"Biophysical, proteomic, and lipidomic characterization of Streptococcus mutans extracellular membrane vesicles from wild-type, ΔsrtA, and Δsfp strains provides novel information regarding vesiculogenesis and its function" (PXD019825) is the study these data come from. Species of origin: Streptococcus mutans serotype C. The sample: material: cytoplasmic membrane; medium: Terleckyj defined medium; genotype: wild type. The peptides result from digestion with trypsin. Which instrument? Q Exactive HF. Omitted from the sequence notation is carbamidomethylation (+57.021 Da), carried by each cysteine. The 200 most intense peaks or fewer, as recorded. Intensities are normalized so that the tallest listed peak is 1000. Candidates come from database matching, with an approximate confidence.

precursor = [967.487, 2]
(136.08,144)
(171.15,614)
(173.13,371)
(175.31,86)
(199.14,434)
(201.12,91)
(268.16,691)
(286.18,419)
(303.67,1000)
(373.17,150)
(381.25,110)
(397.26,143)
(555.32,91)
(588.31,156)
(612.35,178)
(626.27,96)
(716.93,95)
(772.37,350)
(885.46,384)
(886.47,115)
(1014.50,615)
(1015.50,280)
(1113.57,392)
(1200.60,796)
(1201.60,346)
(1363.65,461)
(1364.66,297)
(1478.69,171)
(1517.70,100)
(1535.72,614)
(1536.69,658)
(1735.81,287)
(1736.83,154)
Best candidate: VVSIGDYSVELCGGTHLK (99%)
Mods: only the fixed ones | Calculated monoisotopic mass: 1932.9615 Da | Share of listed intensity explained: 79% | Bonds covered: 13 of 17 | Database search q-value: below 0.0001 | Protein's organism: Streptococcus mutans | Precursor neutral mass: 1932.959 Da
Ion assignments: y3+ 397.26, y5+ 555.32, y6+ 612.35, y7+ 772.37, y8+ 885.46, y9+ 1014.50, y10+ 1113.57, y11+ 1200.60, y12+ 1363.65, y13+ 1478.69, y14+ 1535.72, y16+ 1735.81, b2+ 199.14, b3+ 286.18, y14-H2O+ 1517.70, b3-H2O+ 268.16, b4-H2O+ 381.25, a2+ 171.15, internal SI-CO 173.13, internal SI 201.12, internal SIGD 373.17, imm(Y) 136.08, y8+ iso1 886.47, y9+ iso1 1015.50, y11+ iso1 1201.60, y12+ iso1 1364.66